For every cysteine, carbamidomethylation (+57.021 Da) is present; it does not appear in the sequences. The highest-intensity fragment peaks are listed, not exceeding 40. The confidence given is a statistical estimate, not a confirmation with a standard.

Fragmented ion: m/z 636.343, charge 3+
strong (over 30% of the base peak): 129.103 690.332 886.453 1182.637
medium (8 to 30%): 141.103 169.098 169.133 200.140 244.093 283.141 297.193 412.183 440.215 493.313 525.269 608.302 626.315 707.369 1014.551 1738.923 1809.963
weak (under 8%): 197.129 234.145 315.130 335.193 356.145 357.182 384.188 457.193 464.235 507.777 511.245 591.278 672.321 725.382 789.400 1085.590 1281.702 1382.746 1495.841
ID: PANELTVPAKPVPEETSK (99%)
Elemental formula: C84H139N21O29
Calculated mass: 1906.0048 Da
Bond coverage: 15 of 17
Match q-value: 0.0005
Species: Trichoplusia ni
Fragment assignments:
690.332 → y6
886.453 → y8
1182.637 → y11
129.103 → y1-H2O
608.302 → b6-H2O
297.193 → int. PAK
412.183 → b4
169.098 → b2
141.103 → a2
707.369 → b7-H2O
283.141 → b3
626.315 → b6
1738.923 → y16
1809.963 → y17
169.133 → int. VP-CO
525.269 → b5
244.093 → int. NE
1014.551 → y9
493.313 → int. PAKPV
200.140 → int. AK
464.235 → y4
335.193 → y3
356.145 → int. PEE
672.321 → y6-H2O
197.129 → int. VP
789.400 → y7
1085.590 → y10
725.382 → b7
1495.841 → y14
1382.746 → y13
234.145 → y2
1281.702 → y12
457.193 → int. PEET
315.130 → int. ANE
507.777 → y9^2
384.188 → a4

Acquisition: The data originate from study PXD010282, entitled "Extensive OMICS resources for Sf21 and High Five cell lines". The study covers Spodoptera frugiperda and Trichoplusia ni. The sample: strain: High Five; material: cells; extract: tryptic peptides, high pH reversed-phase prefractionated; method: MaxQuant Andromeda peak list, HCD FTMS. Protein digestion was performed with trypsin. These are deconvoluted peaks, so an ion of higher charge, the precursor included, can appear at its 1+ m/z.